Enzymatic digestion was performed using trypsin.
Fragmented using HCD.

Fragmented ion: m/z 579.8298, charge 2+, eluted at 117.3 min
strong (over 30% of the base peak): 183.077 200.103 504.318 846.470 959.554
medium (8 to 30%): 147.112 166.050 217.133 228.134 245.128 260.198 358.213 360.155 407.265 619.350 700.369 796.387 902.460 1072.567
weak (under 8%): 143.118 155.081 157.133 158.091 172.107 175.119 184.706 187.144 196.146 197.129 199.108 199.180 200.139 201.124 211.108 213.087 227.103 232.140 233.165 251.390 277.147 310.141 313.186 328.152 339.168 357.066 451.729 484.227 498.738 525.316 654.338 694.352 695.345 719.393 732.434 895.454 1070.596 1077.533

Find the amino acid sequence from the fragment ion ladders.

Precursor record: m/z 579.8298 | charge 2+ | neutral mass 1157.645 Da.

Start at 19.018 (water plus a proton) and follow the y series from the C-terminus:
y1 147.112: +128.094 = K
y2 260.198: +113.086 = L/I
y3 407.265: +147.067 = F
y4 504.318: +97.053 = P
y5 619.350: +115.032 = D
y6 732.434: +113.084 = L/I
y7 846.470: +114.036 = N
y8 959.554: +113.084 = L/I
Taking the last y ion from MH+ leaves 199.10 = a gap that may be A + Q (this step gives no order)

b series | from N-terminus | start H+ (1.007):
b2 200.103: +199.096 = a gap that may be A + Q (this step gives no order)
b3 313.186: +113.083 = L/I

What the steps support is <199.096>LNLDPFLK; they leave the rest open. Mass does not tell L from I, so L stands for either.

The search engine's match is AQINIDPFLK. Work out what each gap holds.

Gap 199.096 -> AQ (199.096)
Its calculated mass is 1157.644 Da, and the precursor gives 1157.645.

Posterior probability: 99%
Identified fragments: [(147.112, "y1"), (260.198, "y2"), (407.265, "y3"), (504.318, "y4"), (619.350, "y5"), (732.434, "y6"), (846.470, "y7"), (959.554, "y8"), (200.103, "b2"), (313.186, "b3"), (1070.596, "y9-NH3"), (183.077, "b2-NH3"), (172.107, "a2"), (200.139, "int IN-CO"), (213.087, "int DP"), (217.133, "int PF-CO"), (228.134, "int IN"), (245.128, "int PF"), (358.213, "int PFL"), (360.155, "int DPF")]